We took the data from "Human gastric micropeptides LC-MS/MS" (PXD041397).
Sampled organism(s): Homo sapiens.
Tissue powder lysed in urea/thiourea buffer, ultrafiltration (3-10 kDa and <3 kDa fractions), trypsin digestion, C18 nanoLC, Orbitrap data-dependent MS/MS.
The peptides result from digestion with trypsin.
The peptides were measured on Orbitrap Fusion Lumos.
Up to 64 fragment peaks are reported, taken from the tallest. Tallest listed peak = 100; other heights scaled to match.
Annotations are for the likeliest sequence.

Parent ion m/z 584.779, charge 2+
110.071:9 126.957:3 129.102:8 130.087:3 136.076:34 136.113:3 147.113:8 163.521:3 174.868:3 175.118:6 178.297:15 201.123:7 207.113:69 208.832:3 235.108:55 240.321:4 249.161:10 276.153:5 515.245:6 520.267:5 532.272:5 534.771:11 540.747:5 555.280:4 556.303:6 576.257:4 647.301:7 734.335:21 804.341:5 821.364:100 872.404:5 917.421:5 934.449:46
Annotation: 129.102 [y1-H2O], 130.087 [y1-NH3], 136.076 [imm Y], 147.113 [y1], 201.123 [int(IS)], 207.113 [a2], 235.108 [b2], 276.153 [y2], 515.245 [y4-NH3], 532.272 [y4], 540.747 [y9-NH3²⁺], 647.301 [y5], 734.335 [y6], 804.341 [y7-NH3], 821.364 [y7], 917.421 [y8-NH3], 934.449 [y8]
Sequence: AYISSDQQEK
ID confidence: very high
Modifications: none | Formula: C49H77N13O20 | Cleavages seen: 7 of 9 | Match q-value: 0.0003 | Protein: Intraflagellar transport protein 81 homolog (IFT81, Q8WYA0) | Taxon: Homo sapiens | Observed mass: 1167.543 Da | Stretches of unproven order: A1-Y2